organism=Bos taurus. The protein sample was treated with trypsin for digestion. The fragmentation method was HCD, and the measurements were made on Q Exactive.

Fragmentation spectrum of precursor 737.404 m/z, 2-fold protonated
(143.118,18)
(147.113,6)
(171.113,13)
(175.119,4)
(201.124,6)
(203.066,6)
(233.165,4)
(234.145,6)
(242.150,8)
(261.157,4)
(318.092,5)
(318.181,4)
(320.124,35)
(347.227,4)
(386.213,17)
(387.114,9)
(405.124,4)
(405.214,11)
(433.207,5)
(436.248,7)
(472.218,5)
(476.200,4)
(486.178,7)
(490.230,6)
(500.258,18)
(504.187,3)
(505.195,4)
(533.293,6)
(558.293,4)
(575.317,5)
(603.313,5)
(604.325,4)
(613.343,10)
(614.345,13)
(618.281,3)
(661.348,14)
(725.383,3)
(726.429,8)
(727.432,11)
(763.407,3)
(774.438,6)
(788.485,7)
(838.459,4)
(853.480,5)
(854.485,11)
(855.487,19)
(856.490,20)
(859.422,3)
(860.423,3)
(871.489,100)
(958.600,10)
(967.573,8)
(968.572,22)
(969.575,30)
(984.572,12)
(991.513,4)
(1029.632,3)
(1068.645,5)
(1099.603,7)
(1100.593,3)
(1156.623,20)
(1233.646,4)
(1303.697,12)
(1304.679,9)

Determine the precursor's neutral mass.
1472.793 Da, which is the difference m/z − 1.00728 multiplied by 2.

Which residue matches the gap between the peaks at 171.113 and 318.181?
Subtraction gives 147.068, which matches the residue mass of phenylalanine (F) (147.068).

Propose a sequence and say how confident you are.
AVFGDLPLGAGTVEK (0.99)

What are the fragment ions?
{"143.12": "a2+", "147.11": "y1+", "171.11": "b2+", "242.15": "int. LGA", "318.18": "b3+", "320.12": "int. FGD", "433.21": "int. FGDL", "436.25": "y9++", "472.22": "b5-H2O+", "490.23": "b5+", "533.29": "y5+", "575.32": "a6+", "603.31": "b6+", "604.33": "y6+", "661.35": "y7+", "774.44": "y8+", "853.48": "y9-H2O+", "871.49": "y9+", "984.57": "y10+", "1099.60": "y11+", "1156.62": "y12+", "1303.70": "y13+"}
Probable co-eluting peptide: SDDSVIQLLNPNR, charge 2, m/z 735.88; its peaks: y1+ 175.12, b2+ 203.07, b3+ 318.09, y3+ 386.21, b4+ 405.12, y4+ 500.26, y5+ 613.34, y6+ 726.43, y7+ 854.49, y8+ 967.57